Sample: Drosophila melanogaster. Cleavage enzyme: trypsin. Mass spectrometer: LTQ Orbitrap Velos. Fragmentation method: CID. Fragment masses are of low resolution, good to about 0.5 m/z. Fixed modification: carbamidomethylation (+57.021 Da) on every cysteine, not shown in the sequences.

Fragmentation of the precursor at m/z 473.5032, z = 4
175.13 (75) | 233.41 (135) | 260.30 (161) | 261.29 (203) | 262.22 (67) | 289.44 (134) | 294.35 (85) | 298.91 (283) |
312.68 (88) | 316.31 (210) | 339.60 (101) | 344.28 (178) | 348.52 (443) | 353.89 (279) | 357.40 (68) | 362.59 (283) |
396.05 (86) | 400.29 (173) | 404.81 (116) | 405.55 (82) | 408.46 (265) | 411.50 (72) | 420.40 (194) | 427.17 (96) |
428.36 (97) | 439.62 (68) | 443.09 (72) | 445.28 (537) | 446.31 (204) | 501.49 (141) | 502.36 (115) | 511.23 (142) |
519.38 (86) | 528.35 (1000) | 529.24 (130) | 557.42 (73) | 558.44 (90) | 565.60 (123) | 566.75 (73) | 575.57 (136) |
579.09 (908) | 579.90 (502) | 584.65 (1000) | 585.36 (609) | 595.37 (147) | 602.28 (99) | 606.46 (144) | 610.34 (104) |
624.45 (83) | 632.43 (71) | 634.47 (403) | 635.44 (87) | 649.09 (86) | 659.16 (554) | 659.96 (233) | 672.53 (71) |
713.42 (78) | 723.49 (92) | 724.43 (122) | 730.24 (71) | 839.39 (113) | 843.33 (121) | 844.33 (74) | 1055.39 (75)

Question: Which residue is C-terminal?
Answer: Residue: arginine (R).

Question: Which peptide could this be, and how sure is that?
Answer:
  RKPEIVISEDEEYKR (near certain, 99%)

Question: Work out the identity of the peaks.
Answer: 584.65 (b10++ or y9++), 528.35 (y8++), 579.09 (y14+++), 634.47 (y10++), 362.59 (b6++ or y5++), 420.40 (y6++), 595.37 (y4), 606.46 (b5-H2O), 511.23 (b4), 724.43 (y5), 839.39 (y6), 723.49 (b6), 312.68 (b5++), 649.09 (b11++), 624.45 (b5), 713.42 (b12++), 1055.39 (y8), 175.13 (y1)

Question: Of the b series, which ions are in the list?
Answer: b4, b5, b6, b11 and b12.